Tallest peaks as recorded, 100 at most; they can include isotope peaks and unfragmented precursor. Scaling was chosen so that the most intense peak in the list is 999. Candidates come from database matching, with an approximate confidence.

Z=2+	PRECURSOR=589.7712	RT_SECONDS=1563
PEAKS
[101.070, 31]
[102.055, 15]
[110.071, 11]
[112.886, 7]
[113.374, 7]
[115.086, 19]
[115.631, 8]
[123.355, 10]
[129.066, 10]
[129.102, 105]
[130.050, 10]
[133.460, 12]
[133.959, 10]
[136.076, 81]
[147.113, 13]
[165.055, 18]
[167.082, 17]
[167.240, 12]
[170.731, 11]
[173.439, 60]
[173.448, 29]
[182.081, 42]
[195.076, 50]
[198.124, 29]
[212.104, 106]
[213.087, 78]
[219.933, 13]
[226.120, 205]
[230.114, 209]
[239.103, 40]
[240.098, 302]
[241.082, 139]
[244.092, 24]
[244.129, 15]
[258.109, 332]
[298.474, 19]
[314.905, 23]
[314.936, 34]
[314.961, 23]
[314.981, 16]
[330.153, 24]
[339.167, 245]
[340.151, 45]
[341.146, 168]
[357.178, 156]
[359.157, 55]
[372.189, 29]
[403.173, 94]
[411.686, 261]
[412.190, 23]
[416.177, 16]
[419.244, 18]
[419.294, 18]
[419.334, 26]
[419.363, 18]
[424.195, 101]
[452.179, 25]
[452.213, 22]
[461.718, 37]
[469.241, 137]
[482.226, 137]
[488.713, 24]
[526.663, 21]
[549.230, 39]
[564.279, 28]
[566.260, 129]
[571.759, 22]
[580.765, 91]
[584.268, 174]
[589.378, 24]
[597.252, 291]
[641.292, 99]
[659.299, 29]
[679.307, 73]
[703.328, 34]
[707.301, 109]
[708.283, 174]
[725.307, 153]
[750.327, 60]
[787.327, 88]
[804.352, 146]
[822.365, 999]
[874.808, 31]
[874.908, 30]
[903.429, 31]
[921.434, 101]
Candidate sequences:
- QEVPQDKDGY (firm, 99%)
PTMs: none
Formula: C50H75N13O20
Precursor mass error: +2.3 ppm
Share of listed intensity explained: 78%
Cleavages seen: 7 of 9
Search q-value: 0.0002
Taxon: Homo sapiens
Neutral mass: 1177.528 Da
Residues the ladder does not order: Q1-E2, K7-D8
Peaks accounted for: a1 101.070, imm. E 102.055, imm. Y 136.076, y1 182.081, int(PQ-CO) 198.124, int(PQ) 226.120, a2 230.114, y2 239.103, b2-H2O 240.098, b2-NH3 241.082, int(QD) 244.092, int(DK) 244.129, b2 258.109, b3-H2O 339.167, b3-NH3 340.151, int(PQD) 341.146, b3 357.178, int(DKD) 359.157, int(QDK) 372.189, y7-NH3++ 403.173, y7++ 411.686, y7++ isotope 412.190, int(DKDG) 416.177, y8-H2O++ 452.213, b8-H2O++ 461.718, int(PQDK) 469.241, y4 482.226, b5-H2O 564.279, precursor-H2O++ 580.765, int(PQDKD) 584.268, y5 597.252, int(PQDKDG) 641.292, b6-H2O 679.307, y6-H2O 707.301, y6-NH3 708.283, y6 725.307, y7-H2O 804.352, y7 822.365, y8-H2O 903.429, y8 921.434

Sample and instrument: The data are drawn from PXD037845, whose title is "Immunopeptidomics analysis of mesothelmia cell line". The sample material stems from Homo sapiens. HLA class I immunopeptidome of a patient-derived epithelioid mesothelioma cell line, explored to find candidate tumor antigens (cancer testis antigens, endogenous retrovirus-derived and modified peptides) for vaccines. HLA-I peptides were immunoprecipitated from one cell line and fractionated into 10 pooled RP-HPLC fractions, each analysed by LC-MS/MS. The peptides were analyzed without enzymatic digestion. Instrument | Orbitrap Fusion.